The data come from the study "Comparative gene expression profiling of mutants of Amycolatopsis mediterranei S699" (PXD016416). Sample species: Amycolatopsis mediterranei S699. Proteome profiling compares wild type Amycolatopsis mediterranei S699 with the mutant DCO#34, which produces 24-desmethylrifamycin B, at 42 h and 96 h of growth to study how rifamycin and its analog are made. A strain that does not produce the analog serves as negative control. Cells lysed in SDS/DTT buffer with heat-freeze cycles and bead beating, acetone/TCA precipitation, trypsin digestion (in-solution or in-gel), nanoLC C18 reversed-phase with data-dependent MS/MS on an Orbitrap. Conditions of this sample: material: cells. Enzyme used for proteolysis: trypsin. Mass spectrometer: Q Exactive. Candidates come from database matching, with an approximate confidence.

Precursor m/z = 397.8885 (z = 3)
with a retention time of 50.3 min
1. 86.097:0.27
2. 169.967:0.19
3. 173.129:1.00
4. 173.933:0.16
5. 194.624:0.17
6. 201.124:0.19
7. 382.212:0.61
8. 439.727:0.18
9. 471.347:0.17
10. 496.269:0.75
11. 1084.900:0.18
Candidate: SLLDLFDGRR
Est. probability: 90%
Elemental formula: C52H86N16O16; Monoisotopic mass: 1190.6408 Da; Explained intensity: 82%; Cleavages seen: 4 of 9; Protein match: DUF899 domain-containing protein (RAM_12685, A0A9R0NUP4); Species: Amycolatopsis mediterranei; Order taken from the database: S1-L2, L5-D7, G8-R10
Fragment assignments: 86.097 (L/I immonium); 173.129 (a2); 194.624 (y3^2); 201.124 (b2); 382.212 (y6^2); 439.727 (y7^2); 496.269 (y8^2)